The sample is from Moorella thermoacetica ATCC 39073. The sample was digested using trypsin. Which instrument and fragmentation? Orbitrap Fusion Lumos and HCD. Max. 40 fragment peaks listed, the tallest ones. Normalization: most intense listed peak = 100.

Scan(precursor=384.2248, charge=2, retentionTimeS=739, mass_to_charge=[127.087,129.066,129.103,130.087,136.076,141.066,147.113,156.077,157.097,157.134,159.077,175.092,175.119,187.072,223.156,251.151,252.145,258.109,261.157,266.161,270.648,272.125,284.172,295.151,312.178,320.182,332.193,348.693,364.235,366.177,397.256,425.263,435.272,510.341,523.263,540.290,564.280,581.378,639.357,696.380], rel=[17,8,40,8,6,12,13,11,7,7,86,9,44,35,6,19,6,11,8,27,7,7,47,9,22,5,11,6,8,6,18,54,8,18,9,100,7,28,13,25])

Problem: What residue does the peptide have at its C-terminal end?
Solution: Lysine, K.

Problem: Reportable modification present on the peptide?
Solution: Nope.

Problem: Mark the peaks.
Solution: y1 +K (147.113), y2 +H (284.172), y3 +I (397.256), y4 +L (510.341), y5 +A (581.378), b2 +DA (187.072), b3 +A (258.109), y1-H2O (129.103), y1-NH3 (130.087), y2-H2O (266.161), a2 (159.077), int(LIH) (364.235), int(ALIH) (435.272)

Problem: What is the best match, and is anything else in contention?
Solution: DAALIHK - 0.99
Looks chimeric with: AGVDLHR [z=2] - b2 (129.066), y1 (175.119), y2 (312.178), y3 (425.263), y4 (540.290), y5 (639.357), y6 (696.380)